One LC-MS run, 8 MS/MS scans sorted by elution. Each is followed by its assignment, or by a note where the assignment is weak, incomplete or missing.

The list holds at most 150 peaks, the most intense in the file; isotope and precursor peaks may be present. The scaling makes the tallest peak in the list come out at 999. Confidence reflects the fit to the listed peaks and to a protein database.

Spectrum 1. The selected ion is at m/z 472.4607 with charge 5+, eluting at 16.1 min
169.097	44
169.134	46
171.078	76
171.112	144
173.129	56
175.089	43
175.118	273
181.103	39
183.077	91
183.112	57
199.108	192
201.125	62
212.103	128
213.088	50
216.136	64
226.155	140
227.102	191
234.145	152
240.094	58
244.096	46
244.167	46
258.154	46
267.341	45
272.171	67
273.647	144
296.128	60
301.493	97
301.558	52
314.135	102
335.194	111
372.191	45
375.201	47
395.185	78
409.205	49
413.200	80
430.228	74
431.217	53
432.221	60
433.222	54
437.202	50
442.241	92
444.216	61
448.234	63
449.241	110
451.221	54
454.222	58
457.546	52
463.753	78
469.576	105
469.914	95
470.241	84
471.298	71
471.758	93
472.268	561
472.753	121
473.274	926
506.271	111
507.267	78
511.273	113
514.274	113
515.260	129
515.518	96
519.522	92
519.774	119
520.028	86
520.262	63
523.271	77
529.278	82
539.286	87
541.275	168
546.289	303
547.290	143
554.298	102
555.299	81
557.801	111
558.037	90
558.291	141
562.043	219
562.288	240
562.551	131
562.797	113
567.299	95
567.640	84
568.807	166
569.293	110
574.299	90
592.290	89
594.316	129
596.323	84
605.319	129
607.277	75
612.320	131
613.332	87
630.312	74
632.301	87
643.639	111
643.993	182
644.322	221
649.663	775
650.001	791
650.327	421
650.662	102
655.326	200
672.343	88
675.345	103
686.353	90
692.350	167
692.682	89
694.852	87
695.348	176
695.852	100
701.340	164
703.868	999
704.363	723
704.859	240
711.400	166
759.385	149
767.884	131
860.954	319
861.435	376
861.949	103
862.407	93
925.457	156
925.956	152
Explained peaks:
y2 +SK: 234.145
y3 +T: 335.194
y4 +N: 449.241
y5 +P: 546.289
y5(2+): 273.647
y10(2+): 558.291
y11(2+) +H[Carbamidomethyl]: 655.326
y12(2+) +P: 703.868
y12(3+): 469.576
y13(2+) +Q: 767.884
y15(2+) +SV: 860.954
y15(3+): 574.299
y16(2+) +E: 925.457
y17(3+) +P: 649.663
y18(3+) +K: 692.350
b2 +LG: 171.112
y2-H2O: 216.136
y4-H2O: 431.217
y7-H2O(2+): 372.191
y12-H2O(2+): 694.852
y12-NH3(2+): 695.348
y13-NH3(2+): 759.385
b11-H2O(2+): 613.332
PES internal: 314.135
PESV internal: 413.200
y12(3+)+i: 469.914
y5+i: 547.290
y17(3+)+i: 650.001
y18(3+)+i: 692.682
y12-NH3(2+)+i: 695.852
y12(2+)+i: 704.363
y12(2+)+2i: 704.859
y16(2+)+i: 925.956
Best candidate: LGIKPESVQPH[Carbamidomethyl]RPTTNPNTSK - high

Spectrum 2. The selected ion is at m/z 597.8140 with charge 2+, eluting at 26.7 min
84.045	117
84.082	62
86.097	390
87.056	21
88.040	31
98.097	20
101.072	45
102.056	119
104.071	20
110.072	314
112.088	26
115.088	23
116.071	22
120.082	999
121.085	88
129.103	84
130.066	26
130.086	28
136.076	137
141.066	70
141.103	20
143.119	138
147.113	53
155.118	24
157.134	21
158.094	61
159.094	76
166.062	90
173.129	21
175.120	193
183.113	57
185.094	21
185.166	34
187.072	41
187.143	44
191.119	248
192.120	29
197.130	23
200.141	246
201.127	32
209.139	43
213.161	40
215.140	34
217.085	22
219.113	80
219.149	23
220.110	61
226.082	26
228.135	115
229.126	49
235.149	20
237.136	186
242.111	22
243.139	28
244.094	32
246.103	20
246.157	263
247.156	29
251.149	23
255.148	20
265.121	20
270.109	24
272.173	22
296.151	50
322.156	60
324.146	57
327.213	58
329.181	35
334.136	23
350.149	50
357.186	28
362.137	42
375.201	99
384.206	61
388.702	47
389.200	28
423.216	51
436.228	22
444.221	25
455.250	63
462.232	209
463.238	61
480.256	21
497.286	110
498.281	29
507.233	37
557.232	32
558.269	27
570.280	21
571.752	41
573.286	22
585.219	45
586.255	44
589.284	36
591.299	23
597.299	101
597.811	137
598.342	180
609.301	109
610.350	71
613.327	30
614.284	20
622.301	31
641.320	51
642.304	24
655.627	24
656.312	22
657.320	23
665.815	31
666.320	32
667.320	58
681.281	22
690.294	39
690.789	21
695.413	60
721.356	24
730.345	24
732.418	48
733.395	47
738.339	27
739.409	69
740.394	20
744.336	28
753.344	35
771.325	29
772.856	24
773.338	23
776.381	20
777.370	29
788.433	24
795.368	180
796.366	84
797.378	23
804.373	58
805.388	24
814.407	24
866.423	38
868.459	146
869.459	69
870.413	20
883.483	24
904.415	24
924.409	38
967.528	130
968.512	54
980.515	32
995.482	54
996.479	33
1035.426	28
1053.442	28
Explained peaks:
y1 +R: 175.120
y3 +NF: 436.228
y4 +W: 622.301
y5 +M: 753.344
y6 +L: 866.423
y7 +E: 995.482
b2 +GK[Methyl]: 200.141
b3 +E: 329.181
y1-NH3: 158.094
b2-NH3: 183.113
p-NH3(2+): 589.284
p(2+): 597.811
imm E-H2O: 84.045
imm L/I: 86.097
imm N: 87.056
imm E: 102.056
imm R-NH3: 112.088
imm F: 120.082
imm W: 159.094
imm F+i: 121.085
y7+i: 996.479
Best candidate: GK[Methyl]ELMWNFR - low

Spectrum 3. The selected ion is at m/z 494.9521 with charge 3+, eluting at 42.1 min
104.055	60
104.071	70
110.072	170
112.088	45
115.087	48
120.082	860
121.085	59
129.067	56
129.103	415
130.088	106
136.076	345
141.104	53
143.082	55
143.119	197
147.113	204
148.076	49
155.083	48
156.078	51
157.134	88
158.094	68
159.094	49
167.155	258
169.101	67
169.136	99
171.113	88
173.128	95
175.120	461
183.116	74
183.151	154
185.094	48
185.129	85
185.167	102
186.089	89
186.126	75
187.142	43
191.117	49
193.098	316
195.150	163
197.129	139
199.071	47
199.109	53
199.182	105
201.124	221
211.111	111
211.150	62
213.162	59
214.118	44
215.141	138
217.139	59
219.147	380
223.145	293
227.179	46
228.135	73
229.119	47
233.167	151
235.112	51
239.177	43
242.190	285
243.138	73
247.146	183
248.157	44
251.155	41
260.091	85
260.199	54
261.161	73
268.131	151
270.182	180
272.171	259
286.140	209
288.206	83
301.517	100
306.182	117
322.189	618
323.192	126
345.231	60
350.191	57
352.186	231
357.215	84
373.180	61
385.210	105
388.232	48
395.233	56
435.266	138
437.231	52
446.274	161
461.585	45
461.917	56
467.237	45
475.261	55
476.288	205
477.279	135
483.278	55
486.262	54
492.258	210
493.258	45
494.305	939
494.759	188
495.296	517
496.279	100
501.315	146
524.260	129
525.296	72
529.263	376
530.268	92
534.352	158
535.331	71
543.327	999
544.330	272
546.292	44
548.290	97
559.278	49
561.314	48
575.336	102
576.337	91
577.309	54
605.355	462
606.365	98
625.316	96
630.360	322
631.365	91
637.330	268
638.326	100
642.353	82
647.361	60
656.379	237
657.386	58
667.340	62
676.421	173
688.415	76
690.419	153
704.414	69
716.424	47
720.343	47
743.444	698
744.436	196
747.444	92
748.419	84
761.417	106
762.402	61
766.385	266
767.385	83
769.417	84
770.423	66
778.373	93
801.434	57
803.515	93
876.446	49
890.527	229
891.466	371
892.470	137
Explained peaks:
y1 +R: 175.120
y2 +I: 288.206
y3 +G: 345.231
y4 +T: 446.274
y5 +P: 543.327
y5(2+): 272.171
b2 +[Carbamidomethyl]-VL: 270.182
b3 +S: 357.215
b5 +GD: 529.263
b6 +L: 642.353
y1-NH3: 158.094
a1: 129.103
a2: 242.190
SGD internal: 260.091
GDL internal: 286.140
imm R-NH3: 112.088
b5+i: 530.268
y5+i: 544.330
Best candidate: [Carbamidomethyl]-VLSGDLGQLPTGIR - moderate

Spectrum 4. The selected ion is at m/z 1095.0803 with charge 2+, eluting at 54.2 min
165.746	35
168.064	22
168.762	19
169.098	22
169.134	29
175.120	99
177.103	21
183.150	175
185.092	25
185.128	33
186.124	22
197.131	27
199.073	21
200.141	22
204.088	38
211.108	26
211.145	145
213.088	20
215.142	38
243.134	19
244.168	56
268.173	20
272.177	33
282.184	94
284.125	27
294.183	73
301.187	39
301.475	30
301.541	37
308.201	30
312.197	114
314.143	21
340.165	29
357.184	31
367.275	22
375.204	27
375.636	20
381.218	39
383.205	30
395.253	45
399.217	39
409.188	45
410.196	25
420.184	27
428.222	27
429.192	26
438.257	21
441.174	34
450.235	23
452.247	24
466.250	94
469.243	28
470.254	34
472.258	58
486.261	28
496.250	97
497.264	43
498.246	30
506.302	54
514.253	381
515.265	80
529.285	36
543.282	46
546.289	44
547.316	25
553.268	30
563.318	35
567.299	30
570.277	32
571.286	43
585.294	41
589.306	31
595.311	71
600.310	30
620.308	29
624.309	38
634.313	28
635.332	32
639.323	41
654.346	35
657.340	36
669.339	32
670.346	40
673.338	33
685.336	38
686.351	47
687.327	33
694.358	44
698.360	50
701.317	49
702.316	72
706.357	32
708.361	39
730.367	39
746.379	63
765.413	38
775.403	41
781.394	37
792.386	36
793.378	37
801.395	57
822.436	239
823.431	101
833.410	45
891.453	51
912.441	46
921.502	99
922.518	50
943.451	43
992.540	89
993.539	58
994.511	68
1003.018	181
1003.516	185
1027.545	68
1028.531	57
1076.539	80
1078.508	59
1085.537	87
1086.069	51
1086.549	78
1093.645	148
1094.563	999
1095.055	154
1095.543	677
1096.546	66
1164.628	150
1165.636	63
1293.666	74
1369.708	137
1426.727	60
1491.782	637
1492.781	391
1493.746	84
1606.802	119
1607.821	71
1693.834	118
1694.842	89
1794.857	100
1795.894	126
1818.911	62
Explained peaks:
y2 +FK: 294.183
y3 +S: 381.218
y4 +A: 452.247
y5 +E[Methyl]: 595.311
y7 +AV: 765.413
y8 +G: 822.436
y9 +V: 921.502
y10 +A: 992.540
y12 +AT: 1164.628
y13 +E: 1293.666
y15 +PT: 1491.782
y15(2+): 746.379
y16 +D: 1606.802
y17 +S: 1693.834
y18 +T: 1794.857
y20(2+) +PI: 1003.018
b2 +LA: 185.128
b3 +P: 282.184
b7: 698.360
y20-NH3(2+): 994.511
p-H2O(2+): 1086.069
PITSD internal: 514.253
y10+i: 993.539
y20(2+)+i: 1003.516
y12+i: 1165.636
y15+i: 1492.781
y17+i: 1694.842
Best candidate: LAPITSDPTEATAVGAVE[Methyl]ASFK - high

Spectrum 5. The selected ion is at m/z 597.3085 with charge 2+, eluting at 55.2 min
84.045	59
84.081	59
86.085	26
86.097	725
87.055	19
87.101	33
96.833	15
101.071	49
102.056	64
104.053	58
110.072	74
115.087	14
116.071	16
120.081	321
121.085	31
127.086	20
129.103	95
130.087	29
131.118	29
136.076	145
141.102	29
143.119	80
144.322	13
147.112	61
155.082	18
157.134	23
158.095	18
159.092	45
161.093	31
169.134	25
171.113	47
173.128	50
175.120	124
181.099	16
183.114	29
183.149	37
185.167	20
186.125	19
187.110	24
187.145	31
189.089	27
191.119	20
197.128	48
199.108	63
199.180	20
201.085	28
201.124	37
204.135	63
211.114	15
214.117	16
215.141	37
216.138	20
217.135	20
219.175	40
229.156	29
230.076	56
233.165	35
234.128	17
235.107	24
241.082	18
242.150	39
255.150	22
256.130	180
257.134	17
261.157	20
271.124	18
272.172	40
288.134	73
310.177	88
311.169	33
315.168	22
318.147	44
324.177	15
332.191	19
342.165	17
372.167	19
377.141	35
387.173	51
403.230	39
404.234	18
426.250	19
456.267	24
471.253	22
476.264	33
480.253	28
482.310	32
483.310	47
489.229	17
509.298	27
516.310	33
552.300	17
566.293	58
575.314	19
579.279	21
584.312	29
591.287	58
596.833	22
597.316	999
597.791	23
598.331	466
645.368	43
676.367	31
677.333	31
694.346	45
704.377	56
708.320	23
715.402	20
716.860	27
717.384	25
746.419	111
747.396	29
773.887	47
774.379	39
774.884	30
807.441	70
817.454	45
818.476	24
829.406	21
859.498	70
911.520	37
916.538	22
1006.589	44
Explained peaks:
y1 +K: 147.112
y2 +G: 204.135
y3 +Q: 332.191
y5 +SF: 566.293
y6 +Q: 694.346
y7 +L: 807.441
b2 +[Formyl]-VA: 199.108
b3 +G: 256.130
b4 +M: 387.173
y1-H2O: 129.103
y1-NH3: 130.087
y2-H2O: 186.125
y2-NH3: 187.110
y3-NH3: 315.168
y6-NH3: 677.333
b2-H2O: 181.099
a2: 171.113
imm Q-NH3: 84.045
imm K-NH3: 84.081
imm L/I: 86.097
imm Q: 101.071
imm M: 104.053
imm F: 120.081
imm L/I+i: 87.101
imm F+i: 121.085
b3+i: 257.134
Best candidate: [Formyl]-VAGMLQSFQGK - high

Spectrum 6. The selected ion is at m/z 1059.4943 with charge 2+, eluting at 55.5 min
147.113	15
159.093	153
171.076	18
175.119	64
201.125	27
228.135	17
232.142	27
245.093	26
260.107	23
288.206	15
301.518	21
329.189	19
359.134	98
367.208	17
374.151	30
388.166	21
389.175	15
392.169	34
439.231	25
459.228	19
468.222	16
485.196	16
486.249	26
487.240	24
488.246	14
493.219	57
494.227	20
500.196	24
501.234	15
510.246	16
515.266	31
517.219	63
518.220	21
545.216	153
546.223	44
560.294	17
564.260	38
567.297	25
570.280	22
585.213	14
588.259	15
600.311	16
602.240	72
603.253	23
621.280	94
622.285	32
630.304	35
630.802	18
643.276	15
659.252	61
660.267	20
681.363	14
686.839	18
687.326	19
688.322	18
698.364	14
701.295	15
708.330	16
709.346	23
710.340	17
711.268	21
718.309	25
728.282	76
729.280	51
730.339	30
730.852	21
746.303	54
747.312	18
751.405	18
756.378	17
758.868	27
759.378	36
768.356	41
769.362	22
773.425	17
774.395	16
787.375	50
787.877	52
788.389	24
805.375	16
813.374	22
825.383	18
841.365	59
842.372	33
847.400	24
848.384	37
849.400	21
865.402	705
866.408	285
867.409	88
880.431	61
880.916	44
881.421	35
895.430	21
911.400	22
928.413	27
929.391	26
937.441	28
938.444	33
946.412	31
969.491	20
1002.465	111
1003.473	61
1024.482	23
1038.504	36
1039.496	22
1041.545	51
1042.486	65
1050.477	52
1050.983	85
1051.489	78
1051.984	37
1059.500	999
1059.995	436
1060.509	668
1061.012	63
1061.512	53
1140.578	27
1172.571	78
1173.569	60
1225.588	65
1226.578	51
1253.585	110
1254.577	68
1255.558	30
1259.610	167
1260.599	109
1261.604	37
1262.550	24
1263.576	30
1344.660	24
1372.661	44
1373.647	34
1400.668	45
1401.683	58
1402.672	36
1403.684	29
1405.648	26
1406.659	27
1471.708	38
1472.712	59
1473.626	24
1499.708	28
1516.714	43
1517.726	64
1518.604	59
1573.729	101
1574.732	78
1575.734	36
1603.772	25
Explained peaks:
y1 +R: 175.119
y3 +GC[Carbamidomethyl]: 392.169
y4 +T: 493.219
y5 +A: 564.260
y6 +G: 621.280
y7 +F: 768.356
y8 +P: 865.402
y9 +H: 1002.465
y11 +LG: 1172.571
y12 +S: 1259.610
y12(2+): 630.304
y13 +L: 1372.661
y13(2+): 686.839
y15 +GS: 1516.714
y15(2+): 758.868
y16 +G: 1573.729
y16(2+): 787.375
y17(2+) +W: 880.431
y18(2+) +N: 937.441
b2 +FN[Ammonia-loss]: 245.093
b3 +N: 359.134
b4 +W: 545.216
b5 +G: 602.240
b6 +G: 659.252
b7 +S: 746.303
b9 +LS: 946.412
b12 +LGH: 1253.585
b16(2+): 813.374
y8-H2O: 847.400
y8-NH3: 848.384
y15-NH3: 1499.708
b5-NH3: 585.213
b7-H2O: 728.282
b8-H2O: 841.365
b9-H2O: 928.413
b9-NH3: 929.391
b10-NH3: 1042.486
a4: 517.219
p-H2O(2+): 1050.477
p-NH3(2+): 1050.983
SL internal: 201.125
WGGS internal: 388.166
imm W: 159.093
a4+i: 518.220
b4+i: 546.223
y6+i: 622.285
y12(2+)+i: 630.802
b7-H2O+i: 729.280
b7+i: 747.312
y7+i: 769.362
y16(2+)+i: 787.877
b8-H2O+i: 842.372
y8+i: 866.408
y8+2i: 867.409
y9+i: 1003.473
p-NH3(2+)+i: 1051.489
p-NH3(2+)+2i: 1051.984
y11+i: 1173.569
y15+i: 1517.726
y16+i: 1574.732
y16+2i: 1575.734
Best candidate: FN[Ammonia-loss]NWGGSLSLGHPFGATGC[Carbamidomethyl]R - moderate

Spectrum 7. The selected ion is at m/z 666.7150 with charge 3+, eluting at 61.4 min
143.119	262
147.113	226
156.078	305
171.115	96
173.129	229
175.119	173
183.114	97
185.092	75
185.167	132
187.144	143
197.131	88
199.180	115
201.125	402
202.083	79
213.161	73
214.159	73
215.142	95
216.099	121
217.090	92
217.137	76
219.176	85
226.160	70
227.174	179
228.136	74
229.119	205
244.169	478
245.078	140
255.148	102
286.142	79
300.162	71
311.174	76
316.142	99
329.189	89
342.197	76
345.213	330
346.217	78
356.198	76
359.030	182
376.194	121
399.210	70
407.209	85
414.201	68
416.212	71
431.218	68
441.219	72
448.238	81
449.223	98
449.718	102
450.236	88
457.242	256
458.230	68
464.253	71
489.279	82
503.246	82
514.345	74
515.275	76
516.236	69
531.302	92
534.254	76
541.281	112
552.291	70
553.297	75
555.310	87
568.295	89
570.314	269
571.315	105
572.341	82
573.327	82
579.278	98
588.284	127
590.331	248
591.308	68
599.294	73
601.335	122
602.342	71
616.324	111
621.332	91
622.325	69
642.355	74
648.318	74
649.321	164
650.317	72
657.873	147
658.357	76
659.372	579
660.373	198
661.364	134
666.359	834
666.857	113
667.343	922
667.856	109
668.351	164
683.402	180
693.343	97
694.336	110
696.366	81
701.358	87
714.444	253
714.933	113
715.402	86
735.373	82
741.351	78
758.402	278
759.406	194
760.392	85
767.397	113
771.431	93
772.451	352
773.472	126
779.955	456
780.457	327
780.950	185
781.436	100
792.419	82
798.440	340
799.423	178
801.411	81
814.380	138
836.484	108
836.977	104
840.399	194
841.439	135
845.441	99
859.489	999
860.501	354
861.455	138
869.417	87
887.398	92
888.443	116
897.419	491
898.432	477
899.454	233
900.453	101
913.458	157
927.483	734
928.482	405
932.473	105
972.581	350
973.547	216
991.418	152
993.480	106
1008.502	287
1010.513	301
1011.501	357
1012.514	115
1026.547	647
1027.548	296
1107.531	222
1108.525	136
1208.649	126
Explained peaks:
y1 +K: 147.113
y2 +P: 244.169
y3 +T: 345.213
y5 +QV: 572.341
y6 +S: 659.372
y7 +L: 772.451
y8 +S: 859.489
y9 +I: 972.581
y12(2+) +DEV: 658.357
y14(2+) +IL: 771.431
b2 +AK[Methyl]: 214.159
b4 +NE: 457.242
b4(2+): 229.119
b5 +I: 570.314
b6 +L: 683.402
b7 +D: 798.440
b8 +E: 927.483
b9 +V: 1026.547
y5-NH3: 555.310
y6-NH3: 642.355
b2-NH3: 197.131
b3-NH3: 311.174
b5-NH3: 553.297
b11-H2O: 1208.649
b12-H2O(2+): 661.364
SLSQ internal: 416.212
y3+i: 346.217
b5+i: 571.315
y6+i: 660.373
b8+i: 928.482
b9+i: 1027.548
Best candidate: AK[Methyl]NEILDEVISLSQVTPK - low; else AKNE[Methyl]ILDEVISLSQVTPK - very low

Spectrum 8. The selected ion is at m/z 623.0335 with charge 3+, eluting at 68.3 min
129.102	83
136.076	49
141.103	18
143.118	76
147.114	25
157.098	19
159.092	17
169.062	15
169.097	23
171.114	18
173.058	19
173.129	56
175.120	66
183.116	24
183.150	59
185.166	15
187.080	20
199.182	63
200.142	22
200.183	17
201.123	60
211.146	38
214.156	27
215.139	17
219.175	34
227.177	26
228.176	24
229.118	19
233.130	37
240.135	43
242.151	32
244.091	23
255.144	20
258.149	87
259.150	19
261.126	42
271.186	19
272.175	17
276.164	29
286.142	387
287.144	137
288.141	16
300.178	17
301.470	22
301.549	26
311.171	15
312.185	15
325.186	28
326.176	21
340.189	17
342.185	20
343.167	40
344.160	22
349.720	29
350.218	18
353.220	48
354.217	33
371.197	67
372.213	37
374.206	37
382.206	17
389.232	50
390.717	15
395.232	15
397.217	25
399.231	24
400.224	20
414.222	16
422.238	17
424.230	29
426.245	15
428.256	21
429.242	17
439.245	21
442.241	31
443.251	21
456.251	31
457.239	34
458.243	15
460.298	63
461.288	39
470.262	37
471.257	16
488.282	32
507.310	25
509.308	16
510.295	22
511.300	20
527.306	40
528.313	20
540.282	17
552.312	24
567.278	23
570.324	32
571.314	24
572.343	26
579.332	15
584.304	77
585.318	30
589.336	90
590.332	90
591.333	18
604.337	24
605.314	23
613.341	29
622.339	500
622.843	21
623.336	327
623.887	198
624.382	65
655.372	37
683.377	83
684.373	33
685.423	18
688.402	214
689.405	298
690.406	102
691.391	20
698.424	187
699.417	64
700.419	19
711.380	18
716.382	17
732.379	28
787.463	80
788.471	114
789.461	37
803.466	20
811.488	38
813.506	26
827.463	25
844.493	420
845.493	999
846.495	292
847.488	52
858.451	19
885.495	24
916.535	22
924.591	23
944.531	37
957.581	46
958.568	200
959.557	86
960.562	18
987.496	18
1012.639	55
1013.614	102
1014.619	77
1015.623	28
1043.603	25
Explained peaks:
y1 +K: 147.114
y4 +VNQ: 488.282
y6 +PL: 698.424
y6(2+): 349.720
y8 +LL: 924.591
y13(2+): 699.417
b1 +[Carbamidomethyl]-I: 171.114
b2 +A: 242.151
b3 +E: 371.197
b4 +V: 470.262
b6 +GG: 584.304
b7 +V: 683.377
y1-H2O: 129.102
y2-NH3: 258.149
y4-NH3: 471.257
a1: 143.118
a2: 214.156
imm Y: 136.076
y2-NH3+i: 259.150
y6(2+)+i: 350.218
Best candidate: [Carbamidomethyl]-IAEVGGVPYLLPLVNQK - low

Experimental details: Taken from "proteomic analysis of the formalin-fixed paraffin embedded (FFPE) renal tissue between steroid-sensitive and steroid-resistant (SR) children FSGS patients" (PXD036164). The sample is from Homo sapiens. Recorded for this sample: material: kidney biopsy, formalin-fixed paraffin-embedded; clinical group: focal segmental glomerulosclerosis (children). The proteins had been digested by trypsin. Peptides were fragmented with HCD and the spectra were recorded on Q Exactive HF.